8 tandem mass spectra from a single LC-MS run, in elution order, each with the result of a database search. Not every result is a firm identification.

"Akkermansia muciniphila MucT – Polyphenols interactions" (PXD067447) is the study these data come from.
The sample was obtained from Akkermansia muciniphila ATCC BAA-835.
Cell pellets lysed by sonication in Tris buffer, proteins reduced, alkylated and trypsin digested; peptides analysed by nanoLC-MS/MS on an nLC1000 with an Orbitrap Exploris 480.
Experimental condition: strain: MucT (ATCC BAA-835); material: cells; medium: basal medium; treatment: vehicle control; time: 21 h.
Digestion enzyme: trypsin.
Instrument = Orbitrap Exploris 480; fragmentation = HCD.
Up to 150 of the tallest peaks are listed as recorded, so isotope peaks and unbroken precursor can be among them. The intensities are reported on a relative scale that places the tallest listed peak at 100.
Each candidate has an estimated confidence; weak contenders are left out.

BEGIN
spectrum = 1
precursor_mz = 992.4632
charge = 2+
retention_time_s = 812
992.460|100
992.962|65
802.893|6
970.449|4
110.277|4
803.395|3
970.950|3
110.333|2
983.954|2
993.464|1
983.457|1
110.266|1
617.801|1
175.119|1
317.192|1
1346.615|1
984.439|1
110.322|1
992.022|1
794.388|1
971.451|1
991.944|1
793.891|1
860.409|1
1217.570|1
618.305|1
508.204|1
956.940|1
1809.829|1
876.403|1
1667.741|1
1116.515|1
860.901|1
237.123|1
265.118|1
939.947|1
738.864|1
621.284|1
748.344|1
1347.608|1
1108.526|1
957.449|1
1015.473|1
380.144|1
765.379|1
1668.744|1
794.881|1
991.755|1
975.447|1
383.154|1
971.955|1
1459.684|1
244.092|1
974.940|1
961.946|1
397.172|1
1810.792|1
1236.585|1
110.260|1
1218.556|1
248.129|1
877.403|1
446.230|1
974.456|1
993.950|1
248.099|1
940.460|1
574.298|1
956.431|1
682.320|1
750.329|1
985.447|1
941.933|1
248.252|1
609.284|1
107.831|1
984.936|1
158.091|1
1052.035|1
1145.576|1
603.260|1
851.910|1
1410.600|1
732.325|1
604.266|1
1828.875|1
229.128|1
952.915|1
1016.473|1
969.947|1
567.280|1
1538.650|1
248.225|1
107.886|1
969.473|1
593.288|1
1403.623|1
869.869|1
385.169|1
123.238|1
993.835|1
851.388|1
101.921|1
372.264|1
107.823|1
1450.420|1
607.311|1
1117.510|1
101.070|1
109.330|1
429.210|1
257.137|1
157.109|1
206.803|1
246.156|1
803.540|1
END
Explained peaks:
  175.119 y1
  246.156 y2
  317.192 y3
  446.230 y4
  574.298 y5
  748.344 y6
  876.403 y7
  567.280 y9++
  617.801 y10++
  682.320 y11++
  738.864 y12++
  802.893 y13++
  860.409 y14++
  941.933 y15++
  265.118 b2
  380.144 b3
  508.204 b4
  621.284 b5
  750.329 b6
  851.388 b7
  1108.526 b9
  1236.585 b10
  1667.741 b13
  1809.829 b15
  157.109 y1-H2O
  158.091 y1-NH3
  229.128 y2-NH3
  429.210 y4-NH3
  1015.473 y8-NH3
  1116.515 y9-NH3
  1217.570 y10-NH3
  609.284 y10-NH3++
  1346.615 y11-NH3
  1459.684 y12-NH3
  793.891 y13-H2O++
  794.388 y13-NH3++
  732.325 b6-H2O
  1218.556 b10-H2O
  237.123 a2
  983.457 prec-H2O++
  983.954 prec-NH3++
  992.460 prec++
  244.092 DQ internal
  101.070 imm. Q
  618.305 y10++ isotope
  803.395 y13++ isotope
  877.403 y7 isotope
  992.962 prec++ isotope
  993.464 prec++ 2nd isotope
  1016.473 y8-NH3 isotope
  1117.510 y9-NH3 isotope
  1347.608 y11-NH3 isotope
  1668.744 b13 isotope
Putative IDs:
- TYDQIETTRQC[+71.0371]QEAAR (prob. 0.90)
Modifications: propionamide on C11
Order taken from the database: T8-R9

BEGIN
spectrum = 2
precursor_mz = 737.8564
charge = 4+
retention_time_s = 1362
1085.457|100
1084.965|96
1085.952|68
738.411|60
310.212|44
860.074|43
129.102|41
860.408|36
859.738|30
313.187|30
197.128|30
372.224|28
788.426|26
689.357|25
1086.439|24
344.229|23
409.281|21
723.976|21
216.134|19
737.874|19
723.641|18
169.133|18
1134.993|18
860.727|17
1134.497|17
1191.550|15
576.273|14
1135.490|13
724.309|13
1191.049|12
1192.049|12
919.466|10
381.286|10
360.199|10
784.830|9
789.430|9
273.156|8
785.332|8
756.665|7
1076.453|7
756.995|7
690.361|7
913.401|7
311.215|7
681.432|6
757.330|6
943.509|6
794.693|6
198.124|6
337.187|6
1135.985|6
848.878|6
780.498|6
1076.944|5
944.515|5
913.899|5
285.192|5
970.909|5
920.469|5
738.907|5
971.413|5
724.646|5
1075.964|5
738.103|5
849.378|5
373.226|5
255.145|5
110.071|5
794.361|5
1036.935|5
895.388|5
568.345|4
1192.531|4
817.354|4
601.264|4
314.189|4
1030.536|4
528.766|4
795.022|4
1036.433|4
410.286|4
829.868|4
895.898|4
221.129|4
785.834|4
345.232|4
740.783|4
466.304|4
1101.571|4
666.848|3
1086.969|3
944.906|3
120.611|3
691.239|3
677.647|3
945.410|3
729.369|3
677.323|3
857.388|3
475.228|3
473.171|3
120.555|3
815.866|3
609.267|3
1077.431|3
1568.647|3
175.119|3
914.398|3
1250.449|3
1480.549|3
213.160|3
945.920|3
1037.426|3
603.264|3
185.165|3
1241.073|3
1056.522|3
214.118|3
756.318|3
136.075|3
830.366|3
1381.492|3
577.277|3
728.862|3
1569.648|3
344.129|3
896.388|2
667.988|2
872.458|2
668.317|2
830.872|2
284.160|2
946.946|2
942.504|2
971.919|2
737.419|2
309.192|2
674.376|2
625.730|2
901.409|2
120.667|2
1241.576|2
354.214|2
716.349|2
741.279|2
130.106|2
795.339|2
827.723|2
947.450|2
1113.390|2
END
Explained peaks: no assignments
Putative IDs: unidentified

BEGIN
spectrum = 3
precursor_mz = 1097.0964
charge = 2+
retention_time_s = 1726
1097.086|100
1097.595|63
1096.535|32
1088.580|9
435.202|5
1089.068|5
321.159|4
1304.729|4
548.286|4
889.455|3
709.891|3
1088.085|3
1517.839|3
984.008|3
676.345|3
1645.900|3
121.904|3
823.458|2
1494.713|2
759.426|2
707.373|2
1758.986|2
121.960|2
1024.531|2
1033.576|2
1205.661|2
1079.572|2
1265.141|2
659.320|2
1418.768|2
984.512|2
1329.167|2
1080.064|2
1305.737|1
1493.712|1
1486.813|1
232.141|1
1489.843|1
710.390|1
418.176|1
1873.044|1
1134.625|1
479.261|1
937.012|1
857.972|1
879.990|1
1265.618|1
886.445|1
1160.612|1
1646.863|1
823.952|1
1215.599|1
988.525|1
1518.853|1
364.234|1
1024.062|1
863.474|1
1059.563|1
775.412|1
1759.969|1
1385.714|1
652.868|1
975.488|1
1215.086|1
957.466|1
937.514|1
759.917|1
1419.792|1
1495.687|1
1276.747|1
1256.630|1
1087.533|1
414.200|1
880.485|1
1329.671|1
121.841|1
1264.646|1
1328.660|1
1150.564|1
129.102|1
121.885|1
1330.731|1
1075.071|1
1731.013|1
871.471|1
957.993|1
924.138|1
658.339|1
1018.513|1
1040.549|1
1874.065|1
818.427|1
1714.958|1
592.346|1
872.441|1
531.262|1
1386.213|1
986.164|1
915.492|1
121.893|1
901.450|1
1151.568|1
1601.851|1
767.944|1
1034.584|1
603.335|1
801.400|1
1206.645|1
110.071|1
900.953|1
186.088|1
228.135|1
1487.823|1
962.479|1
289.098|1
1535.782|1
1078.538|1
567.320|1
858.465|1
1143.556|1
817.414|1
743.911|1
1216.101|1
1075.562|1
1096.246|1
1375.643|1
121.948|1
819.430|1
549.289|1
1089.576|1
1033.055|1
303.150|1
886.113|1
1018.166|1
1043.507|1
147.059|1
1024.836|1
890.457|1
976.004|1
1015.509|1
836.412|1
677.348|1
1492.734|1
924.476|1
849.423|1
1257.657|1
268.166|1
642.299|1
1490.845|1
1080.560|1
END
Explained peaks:
  321.159 y2
  435.202 y3
  548.286 y4
  676.345 y5
  775.412 y6
  889.455 y7
  988.525 y8
  1059.563 y9
  1160.612 y10
  1486.813 y13
  743.911 y13++
  1601.851 y14
  857.972 y15++
  984.008 y17++
  1040.549 y18++
  364.234 b3
  479.261 b4
  592.346 b5
  707.373 b6
  863.474 b7
  1033.576 b9
  1134.625 b10
  1205.661 b11
  603.335 b11++
  1304.729 b12
  652.868 b12++
  1418.768 b13
  709.891 b13++
  1517.839 b14
  759.426 b14++
  1645.900 b15
  823.458 b15++
  1758.986 b16
  879.990 b16++
  1873.044 b17
  937.012 b17++
  129.102 y1-H2O
  303.150 y2-H2O
  418.176 y3-NH3
  531.262 y4-NH3
  659.320 y5-NH3
  975.488 y17-NH3++
  1489.843 a14
  1088.085 prec-H2O++
  1088.580 prec-NH3++
  1097.086 prec++
  228.135 VQ internal
  289.098 NC[+71.0371] internal
  110.071 imm. H
  549.289 y4 isotope
  677.348 y5 isotope
  710.390 b13++ isotope
  880.485 b16++ isotope
  890.457 y7 isotope
  937.514 b17++ isotope
  984.512 y17++ isotope
  1034.584 b9 isotope
  1097.595 prec++ isotope
  1305.737 b12 isotope
  1487.823 y13 isotope
  1490.845 a14 isotope
  1518.853 b14 isotope
Putative IDs:
- LLHDLDRGLTAVNVQLNC[+71.0371]K (prob. 0.75)

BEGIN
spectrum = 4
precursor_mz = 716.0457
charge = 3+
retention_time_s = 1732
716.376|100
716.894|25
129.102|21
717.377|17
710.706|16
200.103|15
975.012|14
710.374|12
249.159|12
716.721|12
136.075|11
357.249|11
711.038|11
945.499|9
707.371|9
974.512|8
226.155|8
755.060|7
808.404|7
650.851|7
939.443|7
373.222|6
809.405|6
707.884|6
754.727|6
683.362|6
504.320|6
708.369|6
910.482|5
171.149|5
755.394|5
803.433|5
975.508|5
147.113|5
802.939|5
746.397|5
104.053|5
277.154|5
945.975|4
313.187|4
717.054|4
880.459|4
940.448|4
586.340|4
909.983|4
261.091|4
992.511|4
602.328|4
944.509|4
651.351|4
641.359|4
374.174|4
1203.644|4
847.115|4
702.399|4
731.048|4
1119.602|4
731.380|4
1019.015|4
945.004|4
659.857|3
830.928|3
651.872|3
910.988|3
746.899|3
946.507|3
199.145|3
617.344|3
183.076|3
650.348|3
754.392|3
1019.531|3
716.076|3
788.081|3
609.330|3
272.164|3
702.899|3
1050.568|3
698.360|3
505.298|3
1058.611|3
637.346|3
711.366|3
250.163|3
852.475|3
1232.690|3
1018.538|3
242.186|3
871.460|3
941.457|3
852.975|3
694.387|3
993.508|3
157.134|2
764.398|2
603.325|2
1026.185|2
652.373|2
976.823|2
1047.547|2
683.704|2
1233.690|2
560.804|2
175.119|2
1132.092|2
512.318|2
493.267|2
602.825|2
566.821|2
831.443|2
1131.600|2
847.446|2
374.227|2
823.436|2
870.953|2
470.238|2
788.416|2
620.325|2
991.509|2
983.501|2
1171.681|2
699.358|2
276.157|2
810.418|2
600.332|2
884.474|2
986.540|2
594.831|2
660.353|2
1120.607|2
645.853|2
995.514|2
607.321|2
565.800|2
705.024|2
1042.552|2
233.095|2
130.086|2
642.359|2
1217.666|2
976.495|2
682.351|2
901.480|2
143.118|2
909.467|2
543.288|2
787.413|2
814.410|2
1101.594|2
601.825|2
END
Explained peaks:
  175.119 y1
  637.346 y5
  682.351 y12++
  746.397 y13++
  802.939 y14++
  852.475 y15++
  909.983 y16++
  974.512 y17++
  199.145 b2
  620.325 y5-NH3
  901.480 y16-NH3++
  171.149 a2
  710.374 prec-NH3+++
  104.053 imm. M
  710.706 prec-NH3+++ isotope
  711.038 prec-NH3+++ 2nd isotope
  711.366 prec-NH3+++ 3rd isotope
  746.899 y13++ isotope
  852.975 y15++ isotope
  910.482 y16++ isotope
  910.988 y16++ 2nd isotope
  975.012 y17++ isotope
  975.508 y17++ 2nd isotope
Putative IDs:
- VVEDVLKERPGSQ[+0.9840]AALFMR (prob. 0.75)

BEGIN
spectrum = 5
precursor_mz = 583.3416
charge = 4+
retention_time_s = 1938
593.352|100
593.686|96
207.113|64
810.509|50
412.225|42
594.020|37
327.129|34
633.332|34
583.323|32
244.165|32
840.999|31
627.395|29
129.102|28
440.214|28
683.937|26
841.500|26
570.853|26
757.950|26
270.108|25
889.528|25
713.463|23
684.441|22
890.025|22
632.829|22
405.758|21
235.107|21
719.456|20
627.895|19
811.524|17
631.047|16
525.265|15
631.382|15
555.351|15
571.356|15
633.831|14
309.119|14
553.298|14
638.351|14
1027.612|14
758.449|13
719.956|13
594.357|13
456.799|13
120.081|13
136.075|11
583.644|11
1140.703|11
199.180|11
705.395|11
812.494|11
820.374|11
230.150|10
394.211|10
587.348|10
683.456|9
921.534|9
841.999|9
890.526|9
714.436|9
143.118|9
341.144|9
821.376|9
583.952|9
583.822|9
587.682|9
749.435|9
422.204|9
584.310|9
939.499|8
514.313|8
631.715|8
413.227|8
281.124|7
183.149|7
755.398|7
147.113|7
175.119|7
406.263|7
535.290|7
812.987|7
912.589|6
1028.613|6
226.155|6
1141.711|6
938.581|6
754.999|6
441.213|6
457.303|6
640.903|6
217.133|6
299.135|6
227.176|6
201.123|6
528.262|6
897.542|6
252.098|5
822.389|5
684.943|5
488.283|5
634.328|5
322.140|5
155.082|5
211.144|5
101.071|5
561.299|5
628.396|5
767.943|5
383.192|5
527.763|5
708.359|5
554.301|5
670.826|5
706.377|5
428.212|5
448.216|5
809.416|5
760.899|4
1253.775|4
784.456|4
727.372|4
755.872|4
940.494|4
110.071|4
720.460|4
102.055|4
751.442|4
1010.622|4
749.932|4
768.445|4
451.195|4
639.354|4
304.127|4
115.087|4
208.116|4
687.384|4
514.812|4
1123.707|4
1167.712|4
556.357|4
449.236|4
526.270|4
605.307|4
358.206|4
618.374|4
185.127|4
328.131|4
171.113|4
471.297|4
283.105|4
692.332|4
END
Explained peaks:
  147.113 y1
  244.165 y2
  555.351 y5
  912.589 y8
  456.799 y8++
  1027.612 y9
  514.313 y9++
  1140.703 y10
  570.853 y10++
  1253.775 y11
  627.395 y11++
  683.937 y12++
  719.456 y13++
  812.494 y15++
  840.999 y16++
  889.528 y17++
  593.352 y17+++
  631.047 y18+++
  270.108 b3
  327.129 b4
  440.214 b5
  553.298 b6
  129.102 y1-H2O
  226.155 y2-H2O
  252.098 b3-H2O
  309.119 b4-H2O
  422.204 b5-H2O
  535.290 b6-H2O
  102.055 a1
  299.135 a4
  143.118 GI-CO internal
  155.082 PG internal
  171.113 GI internal
  183.149 LP-CO internal
  185.127 AL internal
  199.180 IL-CO internal
  211.144 LP internal
  227.176 IL internal
  230.150 TK internal
  341.144 PGDA internal
  383.192 LPGD internal
  525.265 PGDAAL internal
  328.131 b4 isotope
  441.213 b5 isotope
  457.303 y8++ isotope
  514.812 y9++ isotope
  526.270 PGDAAL internal isotope
  554.301 b6 isotope
  556.357 y5 isotope
  571.356 y10++ isotope
  593.686 y17+++ isotope
  594.020 y17+++ 2nd isotope
  594.357 y17+++ 3rd isotope
  627.895 y11++ isotope
  628.396 y11++ 2nd isotope
  631.382 y18+++ isotope
  631.715 y18+++ 2nd isotope
  684.441 y12++ isotope
  684.943 y12++ 2nd isotope
  719.956 y13++ isotope
  720.460 y13++ 2nd isotope
  841.500 y16++ isotope
  841.999 y16++ 2nd isotope
  890.025 y17++ isotope
  890.526 y17++ 2nd isotope
  1028.613 y9 isotope
  1141.711 y10 isotope
Putative IDs:
- EGT[-18.0106]GILPGDAALIIDTKKPTLPK (prob. 0.60)
- E[-18.0106]GTGILPGDAALIIDTKKPTLPK (prob. 0.25)
Localization is not certain.

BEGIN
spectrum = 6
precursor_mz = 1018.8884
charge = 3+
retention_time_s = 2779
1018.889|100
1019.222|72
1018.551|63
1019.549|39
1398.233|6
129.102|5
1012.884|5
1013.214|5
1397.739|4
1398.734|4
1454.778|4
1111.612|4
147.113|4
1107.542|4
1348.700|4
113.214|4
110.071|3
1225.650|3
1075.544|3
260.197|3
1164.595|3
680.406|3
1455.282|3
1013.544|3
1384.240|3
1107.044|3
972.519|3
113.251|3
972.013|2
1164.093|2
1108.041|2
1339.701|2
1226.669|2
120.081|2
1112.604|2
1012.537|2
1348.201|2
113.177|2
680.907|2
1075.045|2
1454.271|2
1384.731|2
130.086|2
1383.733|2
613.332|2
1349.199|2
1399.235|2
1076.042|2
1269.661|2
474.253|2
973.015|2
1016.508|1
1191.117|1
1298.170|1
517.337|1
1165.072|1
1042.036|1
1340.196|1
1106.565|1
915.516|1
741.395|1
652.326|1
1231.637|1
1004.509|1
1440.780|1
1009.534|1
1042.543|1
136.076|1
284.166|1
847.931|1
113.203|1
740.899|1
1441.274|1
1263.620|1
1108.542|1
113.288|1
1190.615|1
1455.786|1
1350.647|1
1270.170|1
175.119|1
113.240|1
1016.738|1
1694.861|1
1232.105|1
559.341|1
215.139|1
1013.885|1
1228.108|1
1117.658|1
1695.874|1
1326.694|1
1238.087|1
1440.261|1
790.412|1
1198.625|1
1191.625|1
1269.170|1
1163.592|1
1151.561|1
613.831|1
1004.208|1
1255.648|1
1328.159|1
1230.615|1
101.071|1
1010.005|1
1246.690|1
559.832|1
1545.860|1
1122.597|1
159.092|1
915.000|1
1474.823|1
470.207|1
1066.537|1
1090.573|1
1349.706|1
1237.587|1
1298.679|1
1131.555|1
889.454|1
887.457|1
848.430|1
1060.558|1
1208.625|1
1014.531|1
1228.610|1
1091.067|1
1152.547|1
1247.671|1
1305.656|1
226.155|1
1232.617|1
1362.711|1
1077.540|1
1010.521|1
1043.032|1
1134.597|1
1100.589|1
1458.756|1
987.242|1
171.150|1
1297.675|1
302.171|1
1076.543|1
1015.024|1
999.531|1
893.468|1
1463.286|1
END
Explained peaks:
  147.113 y1
  260.197 y2
  517.337 y5
  1117.658 y10
  559.341 y10++
  680.406 y12++
  1474.823 y13
  1545.860 y14
  915.000 y16++
  972.013 y17++
  1111.612 b10
  1225.650 b11
  613.332 b11++
  790.412 b14++
  1694.861 b15
  847.931 b15++
  1090.573 b19++
  1164.093 b20++
  1269.170 b22++
  1297.675 b23++
  1348.201 b24++
  1397.739 b25++
  1454.271 b26++
  129.102 y1-H2O
  130.086 y1-NH3
  1208.625 b11-NH3
  1305.656 b12-NH3
  1339.701 b24-NH3++
  1012.537 prec-H2O+++
  1012.884 prec-NH3+++
  1018.551 prec+++
  470.207 PWAD internal
  101.071 imm. Q
  120.081 imm. F
  159.092 imm. W
  613.831 b11++ isotope
  680.907 y12++ isotope
  848.430 b15++ isotope
  972.519 y17++ isotope
  973.015 y17++ 2nd isotope
  1013.214 prec-NH3+++ isotope
  1013.544 prec-NH3+++ 2nd isotope
  1013.885 prec-NH3+++ 3rd isotope
  1018.889 prec+++ isotope
  1019.222 prec+++ 2nd isotope
  1019.549 prec+++ 3rd isotope
  1091.067 b19++ isotope
  1164.595 b20++ isotope
  1269.661 b22++ isotope
  1270.170 b22++ 2nd isotope
  1298.170 b23++ isotope
  1298.679 b23++ 2nd isotope
  1340.196 b24-NH3++ isotope
  1348.700 b24++ isotope
  1349.199 b24++ 2nd isotope
  1349.706 b24++ 3rd isotope
  1398.233 b25++ isotope
  1398.734 b25++ 2nd isotope
  1399.235 b25++ 3rd isotope
  1454.778 b26++ isotope
  1455.282 b26++ 2nd isotope
  1455.786 b26++ 3rd isotope
  1695.874 b15 isotope
Putative IDs:
- ISLGVRQLEDNPWADIESRFPIGTVIK picked at isotope +1 (prob. 0.90)
Modifications: none
Order taken from the database: I1-D10, P12-W13, I16-E17, S18-R19, P21-I22

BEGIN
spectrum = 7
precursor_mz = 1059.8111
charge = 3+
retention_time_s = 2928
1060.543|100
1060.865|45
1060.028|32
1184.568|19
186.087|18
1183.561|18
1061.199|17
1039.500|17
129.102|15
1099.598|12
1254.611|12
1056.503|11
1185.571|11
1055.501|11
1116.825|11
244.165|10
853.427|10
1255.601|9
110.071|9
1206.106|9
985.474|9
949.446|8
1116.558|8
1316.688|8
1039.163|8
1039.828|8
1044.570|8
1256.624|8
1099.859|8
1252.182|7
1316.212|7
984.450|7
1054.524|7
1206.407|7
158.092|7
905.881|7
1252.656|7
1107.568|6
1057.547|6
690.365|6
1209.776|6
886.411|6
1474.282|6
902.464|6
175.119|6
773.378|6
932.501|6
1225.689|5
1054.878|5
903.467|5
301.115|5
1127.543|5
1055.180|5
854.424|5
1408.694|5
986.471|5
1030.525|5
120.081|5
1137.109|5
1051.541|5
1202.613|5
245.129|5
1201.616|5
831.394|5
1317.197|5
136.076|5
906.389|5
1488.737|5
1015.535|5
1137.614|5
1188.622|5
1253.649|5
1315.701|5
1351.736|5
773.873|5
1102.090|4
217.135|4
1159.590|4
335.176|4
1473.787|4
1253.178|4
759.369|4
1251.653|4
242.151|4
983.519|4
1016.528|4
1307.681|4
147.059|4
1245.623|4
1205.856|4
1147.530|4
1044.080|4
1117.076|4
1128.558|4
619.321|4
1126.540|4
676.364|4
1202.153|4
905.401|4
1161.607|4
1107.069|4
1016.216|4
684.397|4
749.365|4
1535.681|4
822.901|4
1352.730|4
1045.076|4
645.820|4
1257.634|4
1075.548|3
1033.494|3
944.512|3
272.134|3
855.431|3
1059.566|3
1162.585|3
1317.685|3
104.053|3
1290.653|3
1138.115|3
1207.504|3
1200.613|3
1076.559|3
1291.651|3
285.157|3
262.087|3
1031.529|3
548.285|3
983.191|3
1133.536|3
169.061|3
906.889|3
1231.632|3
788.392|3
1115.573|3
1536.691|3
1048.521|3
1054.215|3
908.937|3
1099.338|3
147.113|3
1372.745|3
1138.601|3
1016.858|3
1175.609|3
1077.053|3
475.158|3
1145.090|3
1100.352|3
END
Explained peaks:
  175.119 y1
  548.285 y4
  619.321 y5
  690.365 y6
  853.427 y7
  984.450 y8
  1055.501 y9
  1126.540 y10
  1183.561 y11
  1254.611 y12
  242.151 b2
  285.157 b5++
  902.464 b7
  1030.525 b9
  1133.536 b10
  158.092 y1-NH3
  262.087 ACS internal
  104.053 imm. M
  120.081 imm. F
  136.076 imm. Y
  854.424 y7 isotope
  855.431 y7 2nd isotope
  903.467 b7 isotope
  1031.529 b9 isotope
  1056.503 y9 isotope
  1127.543 y10 isotope
  1184.568 y11 isotope
  1185.571 y11 2nd isotope
Putative IDs:
- LQGNRWFGACSTEDEDLAGAAMYAAMLER picked at isotope +1 (prob. 0.99)
Modifications: none
Order taken from the database: L1-Q2, G3-R5, W6-F7, G8-A9, S11-L17, M26-E28

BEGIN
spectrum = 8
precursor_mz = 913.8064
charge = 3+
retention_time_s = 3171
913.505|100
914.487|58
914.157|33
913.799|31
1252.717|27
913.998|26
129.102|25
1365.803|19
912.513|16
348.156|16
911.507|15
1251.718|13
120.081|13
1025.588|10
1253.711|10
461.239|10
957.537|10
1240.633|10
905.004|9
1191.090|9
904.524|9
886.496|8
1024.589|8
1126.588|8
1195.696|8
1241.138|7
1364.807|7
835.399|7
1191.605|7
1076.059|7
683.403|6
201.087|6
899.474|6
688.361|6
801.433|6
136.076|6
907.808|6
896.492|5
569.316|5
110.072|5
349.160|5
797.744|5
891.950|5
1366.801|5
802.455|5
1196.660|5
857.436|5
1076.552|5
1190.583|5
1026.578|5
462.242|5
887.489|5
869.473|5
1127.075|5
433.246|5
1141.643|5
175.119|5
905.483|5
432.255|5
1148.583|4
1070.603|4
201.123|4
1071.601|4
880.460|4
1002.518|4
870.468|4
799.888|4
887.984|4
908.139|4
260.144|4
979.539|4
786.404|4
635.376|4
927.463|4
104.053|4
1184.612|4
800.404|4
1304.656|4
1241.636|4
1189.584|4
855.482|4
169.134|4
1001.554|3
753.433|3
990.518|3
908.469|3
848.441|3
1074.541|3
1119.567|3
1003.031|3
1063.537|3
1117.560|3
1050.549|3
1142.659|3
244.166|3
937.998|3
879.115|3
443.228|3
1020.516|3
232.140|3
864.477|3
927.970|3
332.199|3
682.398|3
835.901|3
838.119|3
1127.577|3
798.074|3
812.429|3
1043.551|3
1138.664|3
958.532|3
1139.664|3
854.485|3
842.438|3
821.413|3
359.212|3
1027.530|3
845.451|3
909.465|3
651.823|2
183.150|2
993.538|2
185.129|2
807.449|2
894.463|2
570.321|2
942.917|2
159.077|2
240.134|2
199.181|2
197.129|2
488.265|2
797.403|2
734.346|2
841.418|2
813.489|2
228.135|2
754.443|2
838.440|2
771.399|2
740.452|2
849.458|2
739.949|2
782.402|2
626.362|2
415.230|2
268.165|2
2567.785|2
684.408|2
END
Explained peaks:
  175.119 y1
  886.496 y8
  957.537 y9
  1070.603 y10
  1141.643 y11
  635.376 y12++
  937.998 y18++
  1002.518 y19++
  1076.059 y20++
  1126.588 y21++
  1191.090 y22++
  1240.633 y23++
  260.144 b2
  359.212 b3
  799.888 b14++
  835.399 b15++
  891.950 b16++
  927.463 b17++
  683.403 y6-NH3
  869.473 y8-NH3
  1251.718 y12-H2O
  1252.717 y12-NH3
  1117.560 y21-H2O++
  907.808 prec-H2O+++
  913.799 prec+++
  104.053 imm. M
  120.081 imm. F
  684.408 y6-NH3 isotope
  835.901 b15++ isotope
  908.139 prec-H2O+++ isotope
  908.469 prec-H2O+++ 2nd isotope
  927.970 b17++ isotope
  958.532 y9 isotope
  1071.601 y10 isotope
  1076.552 y20++ isotope
  1241.138 y23++ isotope
  1241.636 y23++ 2nd isotope
  1253.711 y12-NH3 isotope
Putative IDs:
- MKVETFETPQDAAKALAGEVAELIR and a sodium ion in place of a proton (+21.982 Da), position not fixed by the fragments (prob. 0.90)